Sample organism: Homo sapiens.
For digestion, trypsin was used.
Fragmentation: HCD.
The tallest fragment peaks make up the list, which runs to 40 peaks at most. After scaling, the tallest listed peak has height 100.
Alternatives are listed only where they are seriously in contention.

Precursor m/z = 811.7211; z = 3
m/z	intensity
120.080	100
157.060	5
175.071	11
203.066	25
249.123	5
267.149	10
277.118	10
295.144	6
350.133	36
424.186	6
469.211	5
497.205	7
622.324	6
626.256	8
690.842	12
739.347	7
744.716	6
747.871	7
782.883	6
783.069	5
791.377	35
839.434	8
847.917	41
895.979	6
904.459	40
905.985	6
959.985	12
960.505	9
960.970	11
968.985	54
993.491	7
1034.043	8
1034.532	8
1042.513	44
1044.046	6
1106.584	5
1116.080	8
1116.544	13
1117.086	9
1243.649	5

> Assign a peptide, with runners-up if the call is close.
SDFFELLSNHHLDSQSRWSK [99%]

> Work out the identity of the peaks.
m/z 120.08: immonium F
m/z 175.07: a2
m/z 203.07: b2
m/z 249.12: internal-FE-CO
m/z 267.15: internal-FF-CO
m/z 277.12: internal-FE
m/z 295.14: internal-FF
m/z 350.13: b3
m/z 424.19: internal-FFE
m/z 469.21: a4
m/z 497.21: b4
m/z 622.32: y10++
m/z 626.26: b5
m/z 690.84: y11++
m/z 739.35: y12-NH3++
m/z 747.87: y12++
m/z 791.38: y13++
m/z 847.92: y14++
m/z 904.46: y15++
m/z 959.99: y16-H2O++
m/z 968.99: y16++
m/z 993.49: y8
m/z 1042.51: y17++

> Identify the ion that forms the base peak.
m/z: 120.080 | Ion: immonium F | Description: the immonium ion of phenylalanine

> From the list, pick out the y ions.
y8, y10, y11, y12, y13, y14, y15, y16 and y17.

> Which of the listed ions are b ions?
b2, b3, b4 and b5.

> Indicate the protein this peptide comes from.
Transcription elongation regulator 1 (TCERG1, O14776), residues 797 to 816.